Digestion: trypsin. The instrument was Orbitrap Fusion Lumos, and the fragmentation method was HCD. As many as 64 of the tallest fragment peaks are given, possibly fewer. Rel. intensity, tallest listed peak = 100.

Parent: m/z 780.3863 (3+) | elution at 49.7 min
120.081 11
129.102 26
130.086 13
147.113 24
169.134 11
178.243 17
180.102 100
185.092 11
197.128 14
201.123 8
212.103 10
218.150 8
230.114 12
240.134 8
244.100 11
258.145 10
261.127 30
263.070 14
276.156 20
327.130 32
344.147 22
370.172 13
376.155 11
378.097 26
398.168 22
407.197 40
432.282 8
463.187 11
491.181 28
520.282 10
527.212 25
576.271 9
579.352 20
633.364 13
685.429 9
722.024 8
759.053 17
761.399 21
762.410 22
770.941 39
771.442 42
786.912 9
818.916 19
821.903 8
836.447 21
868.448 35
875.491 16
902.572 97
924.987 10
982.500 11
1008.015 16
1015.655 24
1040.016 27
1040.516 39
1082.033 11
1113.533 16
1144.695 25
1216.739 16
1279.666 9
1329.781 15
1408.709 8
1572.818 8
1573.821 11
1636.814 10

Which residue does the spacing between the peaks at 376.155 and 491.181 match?
The gap equals 115.026 and corresponds to aspartate (D), which has a residue mass of 115.027.

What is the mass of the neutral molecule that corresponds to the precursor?
Computed: 2338.137 Da. Method: (m/z − 1.00728) × 3.

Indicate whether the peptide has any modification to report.
Yep: oxidation on M2 and oxidation on M10.

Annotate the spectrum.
{"147.11": "y1 +K", "276.16": "y2 +E", "407.20": "y3 +M", "520.28": "y4 +I", "633.36": "y5 +L", "762.41": "y6 +E", "875.49": "y7 +I", "1279.67": "y10 +M[Oxidation]EK", "1408.71": "y11 +E", "761.40": "y12²⁺ +L", "1636.81": "y13 +D", "818.92": "y13²⁺", "868.45": "y14²⁺ +V", "924.99": "y15²⁺ +I", "982.50": "y16²⁺ +D", "1040.02": "y17²⁺ +D", "1113.53": "y18²⁺ +M[Oxidation]", "261.13": "b2 +IM[Oxidation]", "376.16": "b3 +D", "491.18": "b4 +D", "129.10": "y1-H2O", "130.09": "y1-NH3", "258.15": "y2-H2O", "1572.82": "y13-CH4SO", "786.91": "y13-CH4SO²⁺", "836.45": "y14-CH4SO²⁺", "1008.02": "y17-CH4SO²⁺", "197.13": "b2-CH4SO", "463.19": "a4", "759.05": "parent-CH4SO³⁺", "344.15": "internal-DDI", "378.10": "internal-M[Oxidation]DD", "1040.52": "y17²⁺ M+1", "1573.82": "y13-CH4SO M+1"}

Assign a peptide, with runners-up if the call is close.
IM[Oxidation]DDIVDLEM[Oxidation]EKIELIMEK
P(correct): 0.99
Probably co-isolated: QTNAEIPIIFLTAK/2 at m/z 779.95, with y2 218.15, b2 230.11, y4 432.28, y5 579.35, y8 902.57, y9 1015.66, y10 1144.70, y12 1329.78